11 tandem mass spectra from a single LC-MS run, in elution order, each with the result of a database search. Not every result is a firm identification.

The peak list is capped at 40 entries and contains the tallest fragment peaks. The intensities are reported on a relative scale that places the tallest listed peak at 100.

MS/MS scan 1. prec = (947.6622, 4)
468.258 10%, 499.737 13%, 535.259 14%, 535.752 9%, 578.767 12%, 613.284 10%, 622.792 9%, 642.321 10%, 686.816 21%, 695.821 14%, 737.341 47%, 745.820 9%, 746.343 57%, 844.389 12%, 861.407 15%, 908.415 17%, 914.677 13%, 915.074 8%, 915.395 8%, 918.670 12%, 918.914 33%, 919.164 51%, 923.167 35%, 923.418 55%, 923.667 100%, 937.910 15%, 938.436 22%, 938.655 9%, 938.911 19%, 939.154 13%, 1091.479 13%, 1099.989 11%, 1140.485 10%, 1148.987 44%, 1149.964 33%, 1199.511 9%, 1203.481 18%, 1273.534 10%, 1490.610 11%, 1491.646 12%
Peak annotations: 923.667 = precursor-H3PO4++++ iso2; 746.343 = b15++; 923.418 = precursor-H3PO4++++ iso1; 737.341 = b15-H2O++; 1148.987 = y22++; 923.167 = precursor-H3PO4++++; 686.816 = b14-H2O++; 1203.481 = y11; 908.415 = b19-H3PO4++; 861.407 = b9; 937.910 = y18++; 695.821 = b14++; 535.259 = b11++; 499.737 = b10++; 1091.479 = b22-NH3++; 578.767 = b12++; 844.389 = y8; 1490.610 = y14; 1099.989 = b22++; 642.321 = y6; 468.258 = y4; 1140.485 = b23-H2O++; 613.284 = b13-H2O++; 1199.511 = y23++; 745.820 = y14++
Peptide: SRGEGSSSLHASSFTPGTS(ph)PTSVSSLDEDSDSSPSHK
Confidence: fair
Close rivals: SRGEGSSSLHASSFTPGT(ph)SPTSVSSLDEDSDSSPSHK (speculative); SRGEGSSSLHASSFT(ph)PGTSPTSVSSLDEDSDSSPSHK (speculative)
These differ only in where the modification sits.

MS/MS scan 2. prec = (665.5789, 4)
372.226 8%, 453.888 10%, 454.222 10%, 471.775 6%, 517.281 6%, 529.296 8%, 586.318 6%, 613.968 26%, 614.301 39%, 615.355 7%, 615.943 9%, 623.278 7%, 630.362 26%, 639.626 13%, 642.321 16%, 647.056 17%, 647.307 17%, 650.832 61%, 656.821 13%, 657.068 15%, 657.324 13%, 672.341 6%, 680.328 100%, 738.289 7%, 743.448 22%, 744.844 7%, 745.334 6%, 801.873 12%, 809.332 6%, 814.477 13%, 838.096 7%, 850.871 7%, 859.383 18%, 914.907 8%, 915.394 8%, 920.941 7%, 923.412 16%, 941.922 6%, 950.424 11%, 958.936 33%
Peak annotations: 680.328 = y12++; 650.832 = b11++; 958.936 = y17++; 630.362 = b5; 743.448 = b6; 859.383 = y15++; 642.321 = b11-NH3++; 923.412 = y16++; 639.626 = y17+++; 814.477 = b7; 801.873 = y14++; 950.424 = y17-NH3++; 454.222 = y12+++ iso1; 453.888 = y12+++; 615.943 = y16+++; 914.907 = y16-NH3++; 372.226 = b6++; 529.296 = b9++; 744.844 = y13++; 738.289 = y6; 850.871 = y15-NH3++; 623.278 = y5; 615.355 = int. PYQLI; 517.281 = b4; 809.332 = y7; 586.318 = b10++; 471.775 = b8++
Peptide: KPYQLIAQDNEPEKPVADS(fo)ETKM
Confidence: tentative
Close rivals: KPYQLIAQDNEPEKPVADSET(fo)KM (tentative)
These differ only in where the modification sits.

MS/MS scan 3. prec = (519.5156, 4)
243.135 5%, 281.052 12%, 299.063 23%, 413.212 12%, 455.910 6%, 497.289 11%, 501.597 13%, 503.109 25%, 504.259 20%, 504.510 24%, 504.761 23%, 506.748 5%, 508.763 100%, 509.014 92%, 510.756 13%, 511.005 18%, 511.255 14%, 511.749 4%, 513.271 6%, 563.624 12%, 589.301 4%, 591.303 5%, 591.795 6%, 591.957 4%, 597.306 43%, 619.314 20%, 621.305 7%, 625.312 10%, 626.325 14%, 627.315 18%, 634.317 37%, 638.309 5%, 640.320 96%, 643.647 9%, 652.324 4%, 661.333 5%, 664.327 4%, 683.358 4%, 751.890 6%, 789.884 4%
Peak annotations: 640.320 = y16+++; 597.306 = y15+++; 504.761 = y9-NH3++; 619.314 = y11++; 626.325 = y5; 501.597 = y13+++; 563.624 = y14+++; 413.212 = y11+++; 497.289 = y4; 643.647 = b16+++; 455.910 = y12+++; 513.271 = y9++; 751.890 = y13++; 661.333 = b11++; 652.324 = b11-H2O++; 789.884 = b13++; 683.358 = y12++
Peptide: (carb)-IETWHKPDLGTQENVHK
Confidence: tentative

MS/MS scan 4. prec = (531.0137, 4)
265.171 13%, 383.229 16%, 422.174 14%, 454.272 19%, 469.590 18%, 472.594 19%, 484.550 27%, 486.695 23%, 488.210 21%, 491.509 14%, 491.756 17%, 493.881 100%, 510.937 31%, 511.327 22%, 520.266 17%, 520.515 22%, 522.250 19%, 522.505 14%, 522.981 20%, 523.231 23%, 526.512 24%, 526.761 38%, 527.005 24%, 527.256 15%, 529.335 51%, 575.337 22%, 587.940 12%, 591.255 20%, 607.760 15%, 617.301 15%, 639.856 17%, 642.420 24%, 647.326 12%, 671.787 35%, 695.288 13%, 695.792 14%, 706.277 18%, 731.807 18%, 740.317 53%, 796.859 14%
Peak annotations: 493.881 = b12+++; 740.317 = b12++; 529.335 = y5; 526.761 = precursor-NH3++++; 671.787 = b11++; 510.937 = y14+++; 526.512 = precursor-H2O++++; 642.420 = y6; 486.695 = b7++; 575.337 = y11++; 511.327 = y5-H2O; 591.255 = b4; 454.272 = y9++; 472.594 = y13+++; 731.807 = b12-NH3++; 706.277 = b5; 639.856 = y12++; 491.756 = y17++++ iso1; 383.229 = int. PALT; 607.760 = b9++; 491.509 = y17++++; 422.174 = b6++; 796.859 = b13++; 265.171 = y5++
Peptide: (carb)-DRFEDHEIEGAHLPALTK
Confidence: speculative

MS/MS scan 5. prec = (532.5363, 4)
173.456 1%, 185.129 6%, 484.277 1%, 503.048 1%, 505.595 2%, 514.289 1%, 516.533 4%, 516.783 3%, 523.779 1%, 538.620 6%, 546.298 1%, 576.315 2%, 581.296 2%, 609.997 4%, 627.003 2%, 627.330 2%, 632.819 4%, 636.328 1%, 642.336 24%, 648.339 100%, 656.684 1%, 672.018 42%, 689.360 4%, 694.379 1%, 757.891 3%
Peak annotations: 648.339 = y18+++; 672.018 = y19+++; 185.129 = b2; 538.620 = y15+++; 609.997 = y17+++; 632.819 = y12++; 689.360 = y13++; 757.891 = y14++; 576.315 = y16+++; 505.595 = y14+++; 546.298 = y5; 514.289 = b5
Peptide: LAS(fo)TLVHLGEYQAAVDGARK
Confidence: speculative
Close rivals: LAST(fo)LVHLGEYQAAVDGARK (speculative)
These differ only in where the modification sits.

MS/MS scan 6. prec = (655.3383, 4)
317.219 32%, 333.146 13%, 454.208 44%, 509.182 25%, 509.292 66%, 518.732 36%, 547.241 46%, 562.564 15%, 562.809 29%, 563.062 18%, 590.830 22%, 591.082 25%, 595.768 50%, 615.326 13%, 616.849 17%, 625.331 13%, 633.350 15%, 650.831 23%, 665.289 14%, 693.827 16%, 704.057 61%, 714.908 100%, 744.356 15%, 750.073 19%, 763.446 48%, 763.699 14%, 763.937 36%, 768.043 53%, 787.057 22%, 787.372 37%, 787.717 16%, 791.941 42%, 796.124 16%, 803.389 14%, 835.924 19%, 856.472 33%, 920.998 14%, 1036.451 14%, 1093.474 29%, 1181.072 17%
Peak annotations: 714.908 = y13++; 509.292 = y14+++; 704.057 = y19+++; 768.043 = b20+++; 595.768 = b10++; 763.446 = y14++; 547.241 = b9++; 454.208 = b7++; 791.941 = y15++; 518.732 = b8++; 856.472 = y16++; 317.219 = y3; 562.809 = y20++++ iso1; 1093.474 = b9; 591.082 = y21++++ iso1; 509.182 = b4; 650.831 = precursor-H2O++++; 787.057 = b21+++; 590.830 = y21++++; 563.062 = y20++++ iso2; 616.849 = y11++; 693.827 = b12++; 744.356 = b13++; 562.564 = y20++++; 920.998 = y17++; 1036.451 = b8; 665.289 = b5; 333.146 = b5++
Peptide: C(pyrocam)DLHRLEEGPPVTTVLTREDGLK
Confidence: fair

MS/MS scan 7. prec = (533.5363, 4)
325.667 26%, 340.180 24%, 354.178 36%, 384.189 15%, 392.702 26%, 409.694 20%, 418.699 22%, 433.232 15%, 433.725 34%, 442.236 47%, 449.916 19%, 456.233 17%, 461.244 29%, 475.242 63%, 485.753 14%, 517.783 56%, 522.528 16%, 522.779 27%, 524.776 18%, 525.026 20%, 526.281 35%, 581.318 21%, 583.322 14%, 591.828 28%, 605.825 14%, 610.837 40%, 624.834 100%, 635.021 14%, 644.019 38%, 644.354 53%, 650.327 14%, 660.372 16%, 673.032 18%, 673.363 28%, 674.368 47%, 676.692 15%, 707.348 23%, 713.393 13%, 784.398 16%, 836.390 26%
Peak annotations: 624.834 = y12++; 475.242 = y9++; 644.354 = y18+++ iso1; 674.368 = y13++; 442.236 = b8++; 644.019 = y18+++; 354.178 = y7++; 526.281 = b10-H2O++; 433.725 = b8-NH3++; 673.363 = y19+++ iso1; 591.828 = b11++; 522.779 = y10-H2O++; 325.667 = y6++; 392.702 = b7++; 836.390 = y8; 707.348 = y7; 418.699 = y8++; 581.318 = y11++; 409.694 = y8-H2O++; 449.916 = y13+++; 673.032 = y19+++; 784.398 = b7; 384.189 = b7-NH3++; 433.232 = b8-H2O++; 650.327 = y6; 485.753 = b9++
Peptide: NSDRTPLVSVLLEGPPHS(fo)GK
Confidence: speculative

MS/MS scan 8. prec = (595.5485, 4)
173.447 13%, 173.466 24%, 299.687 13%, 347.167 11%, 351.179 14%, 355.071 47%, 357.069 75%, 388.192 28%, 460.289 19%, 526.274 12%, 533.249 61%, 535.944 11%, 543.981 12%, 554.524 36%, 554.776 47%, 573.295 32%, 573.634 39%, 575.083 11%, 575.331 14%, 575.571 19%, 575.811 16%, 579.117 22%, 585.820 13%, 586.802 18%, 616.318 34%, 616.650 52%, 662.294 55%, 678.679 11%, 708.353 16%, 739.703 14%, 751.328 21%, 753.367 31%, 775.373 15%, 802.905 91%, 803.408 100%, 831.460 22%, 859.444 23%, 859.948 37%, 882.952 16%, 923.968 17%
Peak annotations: 803.408 = b16++ iso1; 802.905 = b16++; 533.249 = y4; 662.294 = y5; 616.650 = b18+++ iso1; 573.634 = b17+++ iso1; 859.948 = b17++ iso1; 616.318 = b18+++; 573.295 = b17+++; 753.367 = b15++; 388.192 = y6++; 859.444 = b17++; 923.968 = b18++; 775.373 = y6; 347.167 = y3
Peptide: GSLADTVGHLRPGDEVLEWN(deam)GR
Confidence: tentative

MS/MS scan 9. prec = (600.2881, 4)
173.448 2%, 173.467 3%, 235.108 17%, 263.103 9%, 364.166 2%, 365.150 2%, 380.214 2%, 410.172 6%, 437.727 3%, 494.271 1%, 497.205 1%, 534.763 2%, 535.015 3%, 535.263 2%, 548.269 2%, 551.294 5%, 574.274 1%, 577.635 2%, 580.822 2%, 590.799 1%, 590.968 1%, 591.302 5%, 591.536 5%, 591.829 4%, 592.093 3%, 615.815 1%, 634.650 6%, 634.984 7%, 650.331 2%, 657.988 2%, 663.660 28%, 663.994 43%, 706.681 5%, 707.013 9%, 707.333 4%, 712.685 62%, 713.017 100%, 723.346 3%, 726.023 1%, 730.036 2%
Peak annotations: 713.017 = y17+++ iso1; 712.685 = y17+++; 663.994 = y16+++ iso1; 663.660 = y16+++; 235.108 = a2; 263.103 = b2; 634.984 = y15+++ iso1; 410.172 = b3; 634.650 = y15+++; 551.294 = y9++; 535.015 = y17++++ iso1; 437.727 = y7++; 548.269 = y13+++; 535.263 = y17++++ iso2; 534.763 = y17++++; 380.214 = y6++; 497.205 = b4; 615.815 = y10++; 494.271 = y8++; 590.968 = y14+++
Peptide: DFFSMKPEWENLN(deam)QSNVRR
Confidence: fair
Close rivals: DFFSMKPEWENLNQSN(deam)VRR (speculative)
These differ only in where the modification sits.

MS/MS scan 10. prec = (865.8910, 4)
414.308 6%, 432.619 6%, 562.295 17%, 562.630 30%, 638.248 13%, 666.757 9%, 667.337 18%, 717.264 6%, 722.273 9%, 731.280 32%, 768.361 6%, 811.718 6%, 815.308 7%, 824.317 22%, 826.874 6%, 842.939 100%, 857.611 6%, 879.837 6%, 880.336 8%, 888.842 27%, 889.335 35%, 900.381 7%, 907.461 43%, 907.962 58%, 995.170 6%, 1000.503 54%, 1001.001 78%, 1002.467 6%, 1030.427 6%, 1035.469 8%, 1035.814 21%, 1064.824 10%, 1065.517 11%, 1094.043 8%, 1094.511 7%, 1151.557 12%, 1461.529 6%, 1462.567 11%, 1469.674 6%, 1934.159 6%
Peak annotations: 842.939 = y14++; 1001.001 = y16++ iso1; 907.962 = y15++ iso1; 1000.503 = y16++; 907.461 = y15++; 731.280 = b12++; 562.630 = y14+++ iso1; 888.842 = b14++; 824.317 = b13++; 667.337 = y16+++; 562.295 = y14+++; 638.248 = b10++; 666.757 = b11++; 722.273 = b12-H2O++; 880.336 = b14-NH3++; 900.381 = b7; 815.308 = b13-H2O++; 879.837 = b14-H2O++
Peptide: KPEDWDEEMDGEWEPPVIQNPEYKGEWK
Confidence: tentative

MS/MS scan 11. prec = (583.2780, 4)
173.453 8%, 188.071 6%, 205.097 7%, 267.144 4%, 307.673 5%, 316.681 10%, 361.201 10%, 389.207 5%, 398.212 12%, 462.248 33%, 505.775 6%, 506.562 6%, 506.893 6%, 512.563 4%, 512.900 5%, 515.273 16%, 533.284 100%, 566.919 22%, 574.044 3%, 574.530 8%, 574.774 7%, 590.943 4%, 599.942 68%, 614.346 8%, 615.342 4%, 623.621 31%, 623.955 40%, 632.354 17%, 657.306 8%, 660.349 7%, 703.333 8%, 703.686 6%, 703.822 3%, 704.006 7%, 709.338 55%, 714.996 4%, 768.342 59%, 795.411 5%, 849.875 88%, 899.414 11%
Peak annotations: 533.284 = y4; 849.875 = b15++; 599.942 = b16+++; 768.342 = b14++; 709.338 = b19+++; 623.955 = b17+++ iso1; 462.248 = y3; 623.621 = b17+++; 566.919 = b15+++; 632.354 = y5; 515.273 = y4-H2O; 398.212 = y6++; 899.414 = b16++; 316.681 = y5++; 361.201 = y2; 614.346 = y5-H2O; 657.306 = b18+++; 205.097 = y1; 389.207 = y6-H2O++; 795.411 = y6; 512.900 = b14+++ iso1; 307.673 = y5-H2O++; 267.144 = y4++; 512.563 = b14+++; 703.822 = b13++
Peptide: VADPDHDHTGFLTEYVATRW
Confidence: good
Explained intensity: 87%; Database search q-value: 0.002; Stretches of unproven order: V1-T13

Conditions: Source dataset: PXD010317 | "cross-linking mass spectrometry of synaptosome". Taxon: Mus musculus. The sample: run type: fraction series; strain: C57BL/6; material: cerebellum; extract: synaptosome fraction; treatment: DSSO cross-linking; fraction: SCX fraction 18. For digestion, trypsin was used. Recorded with CID fragmentation (instrument: LTQ Orbitrap Elite).